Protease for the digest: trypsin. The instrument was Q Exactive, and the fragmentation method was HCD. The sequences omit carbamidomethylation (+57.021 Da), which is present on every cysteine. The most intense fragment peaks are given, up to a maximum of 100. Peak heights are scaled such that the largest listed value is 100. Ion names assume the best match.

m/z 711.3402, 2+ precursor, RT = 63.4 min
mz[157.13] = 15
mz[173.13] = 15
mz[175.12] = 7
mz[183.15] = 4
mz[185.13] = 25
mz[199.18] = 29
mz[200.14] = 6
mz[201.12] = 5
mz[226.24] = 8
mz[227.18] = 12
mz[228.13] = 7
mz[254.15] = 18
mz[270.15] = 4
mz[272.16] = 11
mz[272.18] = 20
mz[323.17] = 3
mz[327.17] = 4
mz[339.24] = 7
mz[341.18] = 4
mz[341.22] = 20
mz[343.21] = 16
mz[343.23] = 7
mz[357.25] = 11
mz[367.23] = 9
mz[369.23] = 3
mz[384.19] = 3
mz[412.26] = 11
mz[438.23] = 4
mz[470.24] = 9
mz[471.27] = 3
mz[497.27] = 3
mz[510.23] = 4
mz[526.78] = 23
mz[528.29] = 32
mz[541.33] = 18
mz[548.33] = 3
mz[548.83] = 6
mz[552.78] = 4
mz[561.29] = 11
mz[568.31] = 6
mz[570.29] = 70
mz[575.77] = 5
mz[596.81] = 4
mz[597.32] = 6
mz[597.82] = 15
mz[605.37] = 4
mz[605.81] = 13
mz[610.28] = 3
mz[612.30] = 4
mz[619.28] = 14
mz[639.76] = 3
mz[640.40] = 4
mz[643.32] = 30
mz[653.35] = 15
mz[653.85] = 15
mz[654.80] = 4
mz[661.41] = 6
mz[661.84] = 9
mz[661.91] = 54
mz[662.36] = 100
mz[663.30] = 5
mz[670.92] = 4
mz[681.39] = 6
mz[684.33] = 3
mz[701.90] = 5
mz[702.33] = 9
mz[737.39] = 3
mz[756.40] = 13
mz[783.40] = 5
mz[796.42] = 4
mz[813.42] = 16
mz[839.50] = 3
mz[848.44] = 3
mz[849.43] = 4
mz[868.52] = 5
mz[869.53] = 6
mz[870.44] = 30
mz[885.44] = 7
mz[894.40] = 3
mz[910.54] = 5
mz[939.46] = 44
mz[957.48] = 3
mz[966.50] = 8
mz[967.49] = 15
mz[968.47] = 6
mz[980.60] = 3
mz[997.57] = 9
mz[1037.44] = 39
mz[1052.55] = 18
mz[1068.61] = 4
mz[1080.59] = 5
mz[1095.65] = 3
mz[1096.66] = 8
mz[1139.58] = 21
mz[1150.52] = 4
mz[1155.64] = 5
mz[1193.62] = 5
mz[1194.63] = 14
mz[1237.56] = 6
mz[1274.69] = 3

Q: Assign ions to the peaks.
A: precursor-H3PO4++ at 662.36, y12-H3PO4++ at 570.29, y10-H3PO4 at 939.46, y10 at 1037.44, y5 at 528.29, y6 at 643.32, y9 at 870.44, b2 at 185.13, y11-H3PO4++ at 526.78, y12-H3PO4 at 1139.58, b12-H3PO4 at 1052.55, b3-H2O at 254.15, y3 at 343.21, y8 at 813.42, internal-SI-CO at 173.13, a2 at 157.13, y12++ at 619.28, y13-H3PO4++ at 605.81, y7 at 756.40, b3 at 272.16, y10-H3PO4++ at 470.24, precursor-H2O++ at 702.33, b4-H2O at 367.23, internal-GGL at 228.13, y1 at 175.12, b7-H3PO4 at 568.31, y12 at 1237.56, b8-H3PO4 at 681.39, internal-SI at 201.12, y11++ at 575.77, b12 at 1150.52, y13++ at 654.80, b9-H3PO4 at 796.42, y4 at 471.27, y12-H2O++ at 610.28, b9 at 894.40

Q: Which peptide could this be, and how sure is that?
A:
1) LASIS(ph)GGLDGQAPR, secure, 99%

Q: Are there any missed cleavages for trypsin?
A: None present.

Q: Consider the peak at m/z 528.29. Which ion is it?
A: The ion observed at m/z 528.29 is y5. It represents the last 5 residues (GQAPR), charge 1+.

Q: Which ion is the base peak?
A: m/z 662.36 is precursor-H3PO4++: the whole peptide after loss of phosphoric acid.

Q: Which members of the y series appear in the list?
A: y1, y3, y4, y5, y6, y7, y8, y9, y10, y11, y12 and y13.